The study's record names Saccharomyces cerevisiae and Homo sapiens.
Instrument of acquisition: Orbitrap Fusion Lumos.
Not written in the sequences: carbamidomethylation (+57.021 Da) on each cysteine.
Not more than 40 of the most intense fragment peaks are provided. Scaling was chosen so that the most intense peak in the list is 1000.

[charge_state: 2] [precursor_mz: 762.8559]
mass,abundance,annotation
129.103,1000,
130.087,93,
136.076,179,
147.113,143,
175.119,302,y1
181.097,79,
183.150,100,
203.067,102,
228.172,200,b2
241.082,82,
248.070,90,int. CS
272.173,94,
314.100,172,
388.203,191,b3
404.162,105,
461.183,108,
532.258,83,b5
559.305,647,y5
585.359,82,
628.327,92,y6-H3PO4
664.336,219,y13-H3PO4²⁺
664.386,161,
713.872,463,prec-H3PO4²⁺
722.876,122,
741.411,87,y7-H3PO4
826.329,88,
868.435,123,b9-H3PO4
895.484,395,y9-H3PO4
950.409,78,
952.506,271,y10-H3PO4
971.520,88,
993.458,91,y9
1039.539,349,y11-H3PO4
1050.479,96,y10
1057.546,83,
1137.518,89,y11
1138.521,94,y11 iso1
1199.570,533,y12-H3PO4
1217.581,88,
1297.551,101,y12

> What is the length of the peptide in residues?
Residues: 14.

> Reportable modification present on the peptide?
Yes. The peptide carries the following: phosphorylation on S9.

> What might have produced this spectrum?
VKCSGPGLS[+79.9663]PGMVR [almost certain, 99%]

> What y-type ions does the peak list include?
y1, y5, y9, y10, y11 and y12.